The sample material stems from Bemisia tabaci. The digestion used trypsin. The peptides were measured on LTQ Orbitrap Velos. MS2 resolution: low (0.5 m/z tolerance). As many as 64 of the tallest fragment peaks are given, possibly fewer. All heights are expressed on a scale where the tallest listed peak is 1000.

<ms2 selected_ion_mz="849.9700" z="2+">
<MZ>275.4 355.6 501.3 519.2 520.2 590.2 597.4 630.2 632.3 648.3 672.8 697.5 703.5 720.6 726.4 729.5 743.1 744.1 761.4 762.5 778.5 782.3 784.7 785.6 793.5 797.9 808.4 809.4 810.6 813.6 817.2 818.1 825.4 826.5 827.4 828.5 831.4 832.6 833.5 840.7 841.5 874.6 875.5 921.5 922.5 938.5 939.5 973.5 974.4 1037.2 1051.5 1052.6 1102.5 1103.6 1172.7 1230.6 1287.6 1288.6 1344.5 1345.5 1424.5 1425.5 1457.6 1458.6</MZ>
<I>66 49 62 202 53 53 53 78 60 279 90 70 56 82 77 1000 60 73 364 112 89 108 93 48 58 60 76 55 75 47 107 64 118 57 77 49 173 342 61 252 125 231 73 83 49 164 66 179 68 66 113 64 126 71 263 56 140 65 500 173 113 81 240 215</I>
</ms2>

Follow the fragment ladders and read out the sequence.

Taking the precursor at m/z 849.9700 with its charge of 2+, we get a neutral mass of 1697.925 Da.

From a start of water plus a proton (19.018), the y ions read from the C-terminal end:
y(n) 519.2: +500.2 = a gap (residues unknown)
y(n) 648.3: +129.1 = E
y(n) 761.4: +113.1 = L/I
y(n) 874.6: +113.2 = L/I
y(n) 973.5: +98.9 = V
y(n) 1102.5: +129.0 = E
y(n) 1230.6: +128.1 = K/Q
y(n) 1287.6: +57.0 = G
y(n) 1344.5: +56.9 = G
y(n) 1457.6: +113.1 = L/I
Whole peptide (MH+) minus the last y ion: 241.3 = a gap (could be K/Q + L/I, in either order)

Series: b; read from: N-terminus; start: a proton (1.007):
b(n) 597.4: +596.4 = a gap (residues unknown)
b(n) 726.4: +129.0 = E
b(n) 825.4: +99.0 = V
b(n) 938.5: +113.1 = L/I
b(n) 1051.5: +113.0 = L/I
b(n) 1424.5: +373.0 = a gap (residues unknown)
Step from the final b ion to the whole peptide (MH+ - H2O): 256.4 = perhaps K/Q + K/Q

Joining the ladders at b 1424.5 and y 519.2: 243.8 = a gap (could be D + E, or F + P, or L/I + M, or M(+15.99) + P, in either order)

Putting the steps together: {241.3}LGG(K/Q)EVLLE{243.8}{256.4}. This is not a full sequence. Mass does not tell L from I, so L stands for either.

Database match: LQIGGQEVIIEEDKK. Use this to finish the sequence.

Gap 241.3 -> LQ (241.143)
Gap 243.8 -> ED (244.070)
Gap 256.4 -> KK (256.190)
Peptide mass: 1697.920 Da (calculated).

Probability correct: 0.99
Marked peaks: 501.3 [y4-H2O], 519.2 [y4], 520.2 [y4 isotope], 597.4 [b6], 630.2 [y5-H2O], 648.3 [y5], 672.8 [y12++], 726.4 [b7], 729.5 [y13++], 761.4 [y6], 762.5 [y6 isotope], 793.5 [y14++], 808.4 [b8-NH3], 825.4 [b8], 826.5 [b8 isotope], 840.7 [precursor-H2O++], 874.6 [y7], 875.5 [y7 isotope], 921.5 [b9-NH3], 922.5 [b9-NH3 isotope], 938.5 [b9], 939.5 [b9 isotope], 973.5 [y8], 974.4 [y8 isotope], 1051.5 [b10], 1052.6 [b10 isotope], 1102.5 [y9], 1103.6 [y9 isotope], 1230.6 [y10], 1287.6 [y11], 1288.6 [y11 isotope], 1344.5 [y12], 1345.5 [y12 isotope], 1424.5 [b13], 1425.5 [b13 isotope], 1457.6 [y13], 1458.6 [y13 isotope]